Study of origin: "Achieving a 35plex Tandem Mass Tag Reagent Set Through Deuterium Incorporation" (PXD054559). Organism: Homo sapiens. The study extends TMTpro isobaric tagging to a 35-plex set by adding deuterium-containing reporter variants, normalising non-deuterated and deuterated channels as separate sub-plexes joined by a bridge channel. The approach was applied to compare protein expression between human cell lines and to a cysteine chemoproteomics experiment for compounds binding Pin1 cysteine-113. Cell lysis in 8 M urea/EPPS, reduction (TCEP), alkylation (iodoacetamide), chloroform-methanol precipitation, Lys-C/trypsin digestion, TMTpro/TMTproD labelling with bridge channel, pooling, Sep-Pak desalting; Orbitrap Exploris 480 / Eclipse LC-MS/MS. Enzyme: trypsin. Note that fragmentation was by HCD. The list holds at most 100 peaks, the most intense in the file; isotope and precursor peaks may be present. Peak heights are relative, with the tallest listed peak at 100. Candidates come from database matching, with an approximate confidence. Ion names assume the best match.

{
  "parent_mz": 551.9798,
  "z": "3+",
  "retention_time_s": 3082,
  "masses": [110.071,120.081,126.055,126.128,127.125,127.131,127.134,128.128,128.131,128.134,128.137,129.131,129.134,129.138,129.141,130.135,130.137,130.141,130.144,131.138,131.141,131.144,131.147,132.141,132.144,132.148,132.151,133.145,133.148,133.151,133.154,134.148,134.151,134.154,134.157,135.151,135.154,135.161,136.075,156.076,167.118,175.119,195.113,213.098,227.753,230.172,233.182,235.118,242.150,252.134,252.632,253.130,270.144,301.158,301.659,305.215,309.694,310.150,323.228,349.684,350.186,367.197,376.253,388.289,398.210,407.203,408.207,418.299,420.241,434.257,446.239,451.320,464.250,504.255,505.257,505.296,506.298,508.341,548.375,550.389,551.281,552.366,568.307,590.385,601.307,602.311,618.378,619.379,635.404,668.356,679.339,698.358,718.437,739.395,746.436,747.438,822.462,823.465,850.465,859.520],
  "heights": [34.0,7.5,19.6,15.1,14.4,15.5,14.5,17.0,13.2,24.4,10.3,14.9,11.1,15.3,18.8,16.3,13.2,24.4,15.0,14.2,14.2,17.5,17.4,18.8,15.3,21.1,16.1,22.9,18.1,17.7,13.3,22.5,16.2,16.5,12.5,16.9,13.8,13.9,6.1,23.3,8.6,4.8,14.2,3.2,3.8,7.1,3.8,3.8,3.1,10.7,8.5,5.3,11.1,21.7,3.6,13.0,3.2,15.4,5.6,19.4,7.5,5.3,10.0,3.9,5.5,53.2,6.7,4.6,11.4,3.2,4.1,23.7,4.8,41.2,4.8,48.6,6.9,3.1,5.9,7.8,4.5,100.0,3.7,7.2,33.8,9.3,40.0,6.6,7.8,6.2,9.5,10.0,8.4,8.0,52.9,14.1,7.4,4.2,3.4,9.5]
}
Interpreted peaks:
407.203  y4
746.436  b4
505.296  b2
504.255  y5
618.378  b3
110.071  imm. H
601.307  y6
128.134  reporter ion
130.141  reporter ion
156.076  y1
133.145  reporter ion
134.148  reporter ion
301.158  y6++
132.148  reporter ion
349.684  y7++
129.141  reporter ion
132.141  reporter ion
133.148  reporter ion
133.151  reporter ion
131.144  reporter ion
131.147  reporter ion
128.128  reporter ion
135.151  reporter ion
134.154  reporter ion
130.135  reporter ion
134.151  reporter ion
132.151  reporter ion
127.131  reporter ion
310.150  y3
132.144  reporter ion
129.138  reporter ion
126.128  reporter ion
130.144  reporter ion
129.131  reporter ion
127.134  reporter ion
127.125  reporter ion
131.138  reporter ion
131.141  reporter ion
195.113  int. PP
747.438  b4 13C
135.161  reporter ion
135.154  reporter ion
133.154  reporter ion
130.137  reporter ion
128.131  reporter ion
305.215  whole tag
134.157  reporter ion
129.134  reporter ion
252.134  int. PPG
128.137  reporter ion
698.358  y7
376.253  b1
859.520  b5
602.311  y6 13C
167.118  int. PP-CO
252.632  y5++
718.437  a4
350.186  y7++ 13C
590.385  a3
506.298  b2 13C
408.207  y4 13C
619.379  b3 13C
398.210  y8++
253.130  y5++ 13C
505.257  y5 13C
446.239  int. PPPPG
301.659  y6++ 13C
213.098  y2
242.150  int. LQ
Putative peptide: [+304.2071]-AELQLPPPPPPGH (very strong, 99%)
Modifications: a TMTpro tag on the N-terminus | Molecular formula: C71[13C]7H121N17[15N]2O20 | Calculated monoisotopic mass: 1652.9211 Da | Precursor mass error: -2.1 ppm | Explained intensity: 79% | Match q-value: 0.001 | From protein: Splicing factor 3B subunit 2 (SF3B2, Q13435) | Taxon: Homo sapiens | Observed mass: 1652.918 Da | Specificity: one end was not made by the enzyme